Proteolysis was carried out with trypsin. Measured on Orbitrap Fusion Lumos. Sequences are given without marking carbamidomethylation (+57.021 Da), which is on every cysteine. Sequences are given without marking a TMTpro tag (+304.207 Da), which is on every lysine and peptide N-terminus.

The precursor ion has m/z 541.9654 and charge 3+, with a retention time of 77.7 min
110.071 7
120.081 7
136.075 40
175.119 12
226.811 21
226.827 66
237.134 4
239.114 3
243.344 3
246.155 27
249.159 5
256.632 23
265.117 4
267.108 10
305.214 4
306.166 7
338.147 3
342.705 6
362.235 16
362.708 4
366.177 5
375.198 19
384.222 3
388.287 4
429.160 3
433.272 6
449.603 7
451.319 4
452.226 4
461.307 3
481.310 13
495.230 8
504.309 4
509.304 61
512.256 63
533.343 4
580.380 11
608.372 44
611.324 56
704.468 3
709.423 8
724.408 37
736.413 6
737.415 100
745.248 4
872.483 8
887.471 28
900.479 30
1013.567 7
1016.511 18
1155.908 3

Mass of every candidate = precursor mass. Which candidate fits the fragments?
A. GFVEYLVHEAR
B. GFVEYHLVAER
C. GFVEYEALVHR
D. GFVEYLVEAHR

Candidate A. Matched b and y ions stand at 17 for A, 11 for B, 10 for C and 15 for D.

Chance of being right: 99%
Explained peaks: {"175.119": "y1 +R", "246.155": "y2 +A", "375.198": "y3 +E", "512.256": "y4 +H", "256.632": "y4++", "611.324": "y5 +V", "306.166": "y5++", "724.408": "y6 +L", "362.708": "y6++", "887.471": "y7 +Y", "1016.511": "y8 +E", "362.235": "b1 +G", "509.304": "b2 +F", "608.372": "b3 +V", "737.415": "b4 +E", "900.479": "b5 +Y", "1013.567": "b6 +L", "495.230": "y4-NH3", "481.310": "a2", "580.380": "a3", "709.423": "a4", "872.483": "a5", "237.134": "int. VH", "239.114": "int. HE-CO", "267.108": "int. HE", "338.147": "int. HEA", "366.177": "int. VHE", "110.071": "H immonium", "120.081": "F immonium", "136.075": "Y immonium", "305.214": "intact tag"}